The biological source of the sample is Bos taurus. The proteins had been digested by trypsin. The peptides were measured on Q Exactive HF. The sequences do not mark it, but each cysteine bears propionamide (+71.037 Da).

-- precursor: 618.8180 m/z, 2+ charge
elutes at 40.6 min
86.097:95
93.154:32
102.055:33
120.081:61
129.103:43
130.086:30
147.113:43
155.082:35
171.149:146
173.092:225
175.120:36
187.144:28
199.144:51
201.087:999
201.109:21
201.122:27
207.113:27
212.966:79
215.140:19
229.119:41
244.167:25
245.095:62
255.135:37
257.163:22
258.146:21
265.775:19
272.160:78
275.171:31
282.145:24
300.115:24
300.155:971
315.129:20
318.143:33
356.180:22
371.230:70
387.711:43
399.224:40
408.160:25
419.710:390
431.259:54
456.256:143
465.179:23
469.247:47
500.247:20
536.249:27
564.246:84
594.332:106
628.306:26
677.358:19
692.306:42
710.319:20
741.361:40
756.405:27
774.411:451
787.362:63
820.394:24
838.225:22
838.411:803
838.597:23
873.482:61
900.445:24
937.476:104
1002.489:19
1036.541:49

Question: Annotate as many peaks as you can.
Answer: 147.113 y1 +K; 275.171 y2 +Q; 431.259 y4 +GV; 594.332 y5 +Y; 741.361 y6 +M[+15.9949]; 838.411 y7 +P; 419.710 y7++; 937.476 y8 +V; 469.247 y8++; 1036.541 y9 +V; 201.087 b2 +AE; 300.155 b3 +V; 399.224 b4 +V; 129.103 y1-H2O; 130.086 y1-NH3; 257.163 y2-H2O; 258.146 y2-NH3; 677.358 y6-CH4SO; 774.411 y7-CH4SO; 387.711 y7-CH4SO++; 873.482 y8-CH4SO; 282.145 b3-H2O; 173.092 a2; 272.160 a3; 371.230 a4; 171.149 VV-CO internal; 199.144 VV internal; 201.122 EV-CO internal; 229.119 EV internal; 245.095 PM[+15.9949] internal; 408.160 PM[+15.9949]Y internal; 465.179 PM[+15.9949]YG internal; 564.246 PM[+15.9949]YGV internal; 692.306 PM[+15.9949]YGVQ internal; 102.055 imm. E

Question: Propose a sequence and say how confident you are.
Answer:
- AEVVPM[+15.9949]YGVQK (very strong, 99%)

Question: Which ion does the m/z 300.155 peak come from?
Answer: The ion b3 gives the peak at m/z 300.155; it corresponds to the first 3 residues (AEV), charge 1+.